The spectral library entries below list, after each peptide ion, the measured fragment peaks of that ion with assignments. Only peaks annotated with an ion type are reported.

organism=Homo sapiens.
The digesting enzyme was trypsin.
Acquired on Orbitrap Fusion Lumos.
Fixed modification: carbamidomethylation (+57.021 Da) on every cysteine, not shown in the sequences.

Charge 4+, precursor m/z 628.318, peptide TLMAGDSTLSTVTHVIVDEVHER
173.128 9 LS-CO internal
175.090 19 MA-CO internal
175.118 16 y1+
185.164 12 VI-CO internal
187.143 100 a2+
201.123 9 LS internal
203.084 10 MA internal
213.160 7 VI internal
215.138 46 b2+
244.092 8 AGD internal
346.180 7 b3+
641.340 6 y17+++
667.345 10 y11++
669.326 8 y5+
784.370 11 y6+
810.912 28 y14++
867.466 15 y15++
883.434 19 y7+
917.985 13 y16++
961.499 14 y17++
996.509 29 y8+
1019.003 8 y18++
1047.521 21 y19++
1083.061 7 y20++
1095.575 10 y9+
1096.569 12 y9+ M+1
1232.648 9 y10+
Match probability: 0.99